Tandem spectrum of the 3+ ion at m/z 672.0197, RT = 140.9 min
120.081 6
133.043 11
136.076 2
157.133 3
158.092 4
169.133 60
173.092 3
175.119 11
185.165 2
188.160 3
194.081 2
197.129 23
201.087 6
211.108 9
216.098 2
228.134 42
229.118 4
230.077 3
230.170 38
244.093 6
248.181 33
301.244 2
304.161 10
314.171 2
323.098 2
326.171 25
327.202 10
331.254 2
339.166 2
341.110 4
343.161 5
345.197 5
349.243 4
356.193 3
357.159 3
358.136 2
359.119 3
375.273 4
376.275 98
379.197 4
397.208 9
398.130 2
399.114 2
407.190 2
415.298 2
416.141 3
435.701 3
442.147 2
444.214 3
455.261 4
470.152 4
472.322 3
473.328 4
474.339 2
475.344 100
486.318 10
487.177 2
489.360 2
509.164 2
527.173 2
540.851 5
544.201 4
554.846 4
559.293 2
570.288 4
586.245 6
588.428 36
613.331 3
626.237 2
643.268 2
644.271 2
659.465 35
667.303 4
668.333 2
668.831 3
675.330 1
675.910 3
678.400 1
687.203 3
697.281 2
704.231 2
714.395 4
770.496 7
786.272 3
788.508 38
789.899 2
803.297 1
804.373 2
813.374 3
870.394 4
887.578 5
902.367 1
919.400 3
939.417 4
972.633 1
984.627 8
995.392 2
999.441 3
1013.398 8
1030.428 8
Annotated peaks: 133.043 is imm(C(cam)), 169.133 is internal PV-28, 173.092 is internal EA-28, 197.129 is internal PV, 201.087 is internal EA, 211.108 is b2-17, 216.098 is internal QD-28, 228.134 is b2, 229.118 is internal VE, 230.077 is internal DN, 230.170 is intact tag, 244.093 is internal QD, 314.171 is internal EAL, 326.171 is internal PVE, 327.202 is b3, 341.110 is internal DNE-18, 343.161 is internal VQD, 356.193 is internal QVQ, 357.159 is internal C(cam)PV, 358.136 is internal QDN, 359.119 is internal DNE, 376.275 is y1, 397.208 is internal PVEA, 416.141 is internal DNEG, 455.261 is b4, 475.344 is y2, 487.177 is internal QDNE, 570.288 is b5, 588.428 is y3, 659.465 is y4, 667.303 is b6-17, 770.496 is y5-18, 788.508 is y5, 813.374 is b7, 870.394 is b8, 887.578 is y6, 984.627 is y7, 1013.398 is b9-17, 1030.428 is b9
Top hit: VQVQDNEGC(cam)PVEALVK(tmt) 99%
Modifications: carbamidomethylation on C9 and a TMT 6/10/11-plex tag on K16; Precursor error: -1.5 ppm; Matched intensity: 75%; Bonds covered: 13 of 15; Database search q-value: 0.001; Taxon: Homo sapiens; Observed mass: 2013.037 Da; Residues the ladder does not order: V1-Q2, N6-E7

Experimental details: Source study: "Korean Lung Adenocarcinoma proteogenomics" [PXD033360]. Sample species: Homo sapiens. Experimental condition: material: lung tissue; clinical group: never-smoker lung adenocarcinoma without EGFR or ALK alteration; extract: tryptic peptides, high-pH reversed-phase fraction, global proteome; fraction: 13. The proteins underwent trypsin digestion. MS instrument: Q Exactive | fragmentation: HCD.